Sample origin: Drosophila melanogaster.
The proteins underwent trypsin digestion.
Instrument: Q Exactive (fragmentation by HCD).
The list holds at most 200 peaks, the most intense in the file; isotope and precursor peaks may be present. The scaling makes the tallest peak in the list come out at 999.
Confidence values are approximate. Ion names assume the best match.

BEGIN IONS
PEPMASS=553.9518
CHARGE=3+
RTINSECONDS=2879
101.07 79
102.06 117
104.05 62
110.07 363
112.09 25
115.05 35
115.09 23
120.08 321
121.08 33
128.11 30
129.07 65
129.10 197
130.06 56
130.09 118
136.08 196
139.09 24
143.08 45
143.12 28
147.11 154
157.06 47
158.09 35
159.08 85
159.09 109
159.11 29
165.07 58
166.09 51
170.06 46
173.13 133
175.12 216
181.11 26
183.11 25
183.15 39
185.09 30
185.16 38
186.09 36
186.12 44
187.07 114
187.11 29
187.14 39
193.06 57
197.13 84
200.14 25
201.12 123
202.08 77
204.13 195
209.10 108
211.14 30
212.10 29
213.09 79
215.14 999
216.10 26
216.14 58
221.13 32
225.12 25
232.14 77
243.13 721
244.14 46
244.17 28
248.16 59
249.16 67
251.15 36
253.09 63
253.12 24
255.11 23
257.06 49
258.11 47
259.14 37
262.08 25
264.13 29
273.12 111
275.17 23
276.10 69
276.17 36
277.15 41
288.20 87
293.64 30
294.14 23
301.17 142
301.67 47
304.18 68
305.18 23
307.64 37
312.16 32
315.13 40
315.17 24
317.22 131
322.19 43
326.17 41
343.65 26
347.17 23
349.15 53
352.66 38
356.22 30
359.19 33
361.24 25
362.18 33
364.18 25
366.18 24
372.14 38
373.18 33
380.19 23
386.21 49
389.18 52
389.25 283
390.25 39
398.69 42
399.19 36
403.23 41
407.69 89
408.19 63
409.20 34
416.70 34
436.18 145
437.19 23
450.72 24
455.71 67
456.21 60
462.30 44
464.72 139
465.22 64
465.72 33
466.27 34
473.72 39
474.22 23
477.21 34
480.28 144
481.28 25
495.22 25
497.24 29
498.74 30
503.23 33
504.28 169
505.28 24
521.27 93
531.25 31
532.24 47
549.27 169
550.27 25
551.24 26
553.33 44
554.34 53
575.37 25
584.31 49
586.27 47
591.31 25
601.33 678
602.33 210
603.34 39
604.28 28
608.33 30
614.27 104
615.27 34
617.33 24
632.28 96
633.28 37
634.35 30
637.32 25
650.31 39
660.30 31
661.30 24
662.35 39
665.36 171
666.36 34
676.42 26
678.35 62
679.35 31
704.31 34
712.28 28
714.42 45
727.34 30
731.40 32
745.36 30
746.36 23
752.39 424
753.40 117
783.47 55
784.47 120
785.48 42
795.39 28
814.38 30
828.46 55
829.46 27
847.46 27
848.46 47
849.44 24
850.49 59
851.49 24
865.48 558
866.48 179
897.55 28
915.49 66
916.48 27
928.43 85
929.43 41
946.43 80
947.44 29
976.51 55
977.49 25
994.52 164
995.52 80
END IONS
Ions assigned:
175.12	y(1)
276.17	y(2)
389.25	y(3)
504.28	y(4)
601.33	y(5)
301.17	y(5)^2
714.42	y(6)
828.46	y(7)
915.49	y(8)
243.13	b(2)
380.19	b(3)
495.22	b(4)
632.28	b(5)
745.36	b(6)
373.18	b(6)^2
416.70	b(7)^2
946.43	b(8)
473.72	b(8)^2
158.09	y(1)-17
259.14	y(2)-17
186.12	y(3)-18^2
584.31	y(5)-17
225.12	b(2)-18
362.18	b(3)-18
477.21	b(4)-18
614.27	b(5)-18
307.64	b(5)-18^2
364.18	b(6)-18^2
814.38	b(7)-18
407.69	b(7)-18^2
928.43	b(8)-18
464.72	b(8)-18^2
102.06	a(1)
215.14	a(2)
604.28	a(5)
173.13	LS-28 internal
183.11	LS-18 internal
183.15	LP-28 internal
185.09	PD-28 internal
201.12	LS internal
202.08	SN internal
211.14	LP internal
213.09	PD internal
251.15	IH internal
253.09	HD internal
315.17	LSN internal
326.17	LPD internal
366.18	IHD internal
503.23	IHDH internal
110.07	immonium H
112.09	immonium R-17
216.14	a(2) 13C
244.14	b(2) 13C
301.67	y(5)^2 13C
390.25	y(3) 13C
465.22	b(8)-18^2 13C
465.72	b(8)-18^2 13C2
474.22	b(8)^2 13C
602.33	y(5) 13C
603.34	y(5) 13C2
615.27	b(5)-18 13C
633.28	b(5) 13C
746.36	b(6) 13C
829.46	y(7) 13C
947.44	b(8) 13C
Best match: EIHDHLSNLPDLTR
Certainty: confident, 99%
Alternatives: nothing close
Mods: none
Calculated monoisotopic mass: 1658.8376 Da
Explained intensity: 43%
Organism: Drosophila melanogaster
Order not fixed by the main ion series: E1-I2